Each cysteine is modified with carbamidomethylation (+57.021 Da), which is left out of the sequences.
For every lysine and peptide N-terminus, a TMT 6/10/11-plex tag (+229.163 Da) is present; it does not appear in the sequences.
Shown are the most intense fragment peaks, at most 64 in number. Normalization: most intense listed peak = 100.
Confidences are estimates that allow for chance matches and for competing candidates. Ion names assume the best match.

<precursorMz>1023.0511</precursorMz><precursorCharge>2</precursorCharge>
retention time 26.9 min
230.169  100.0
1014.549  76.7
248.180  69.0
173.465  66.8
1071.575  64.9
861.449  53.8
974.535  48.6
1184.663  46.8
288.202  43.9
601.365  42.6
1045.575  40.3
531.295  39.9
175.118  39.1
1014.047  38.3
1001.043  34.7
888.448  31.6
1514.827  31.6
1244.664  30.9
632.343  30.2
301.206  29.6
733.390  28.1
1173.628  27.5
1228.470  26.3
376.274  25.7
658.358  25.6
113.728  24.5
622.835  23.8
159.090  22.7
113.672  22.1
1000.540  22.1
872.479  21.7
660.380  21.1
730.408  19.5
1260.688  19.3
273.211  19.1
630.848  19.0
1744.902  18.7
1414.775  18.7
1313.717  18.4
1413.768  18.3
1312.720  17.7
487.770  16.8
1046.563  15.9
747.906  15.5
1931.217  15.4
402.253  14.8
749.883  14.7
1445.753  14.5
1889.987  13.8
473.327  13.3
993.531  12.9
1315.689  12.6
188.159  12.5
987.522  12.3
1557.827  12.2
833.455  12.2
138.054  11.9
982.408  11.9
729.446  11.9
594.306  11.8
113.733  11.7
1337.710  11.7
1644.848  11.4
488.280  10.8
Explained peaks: 175.118 is y1, 230.169 is cleaved tag, 273.211 is a1, 288.202 is y2, 301.206 is b1, 402.253 is b2, 488.280 is y4, 531.295 is b3, 601.365 is y5, 632.343 is b4, 730.408 is y6, 733.390 is b5, 833.455 is a6, 861.449 is b6, 872.479 is y8, 974.535 is b7, 1000.540 is y9, 1014.047 is precursor-H2O^2+, 1014.549 is precursor-NH3^2+, 1045.575 is b8, 1071.575 is y10, 1173.628 is b9, 1184.663 is y11, 1244.664 is b10, 1312.720 is y12, 1313.717 is y12 iso1, 1315.689 is b11, 1413.768 is y13, 1414.775 is y13 iso1, 1557.827 is b13, 1744.902 is y16
Best candidate: ATETTQLAQAAEIAELR (0.99)
Mods: only the fixed ones; Molecular formula: C84[13C]4H150N23[15N]O31; Monoisotopic mass: 2044.1003 Da; Share of listed intensity explained: 59%; Backbone bonds with an ion: 15 of 16; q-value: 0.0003; Protein's organism: Chaetomium thermophilum

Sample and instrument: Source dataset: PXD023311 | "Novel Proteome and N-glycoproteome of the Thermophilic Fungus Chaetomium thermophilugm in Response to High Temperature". The biological material was derived from Thermochaetoides thermophila. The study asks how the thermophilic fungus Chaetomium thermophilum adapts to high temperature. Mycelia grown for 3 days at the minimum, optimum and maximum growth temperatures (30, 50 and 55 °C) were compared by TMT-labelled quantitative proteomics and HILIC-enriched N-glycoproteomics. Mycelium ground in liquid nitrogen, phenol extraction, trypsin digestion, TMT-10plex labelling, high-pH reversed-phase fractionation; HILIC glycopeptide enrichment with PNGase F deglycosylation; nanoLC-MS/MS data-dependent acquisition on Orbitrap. Recorded for this sample: strain: CGMCC 3.17990; material: mycelium; medium: CCM medium; time: 3 days growth; temperature: 30, 50 and 55 °C mixed in one TMT set; fraction: 11. Peptides were produced with trypsin as the protease. The mass spectrometer used was Q Exactive Plus, with HCD as the fragmentation method.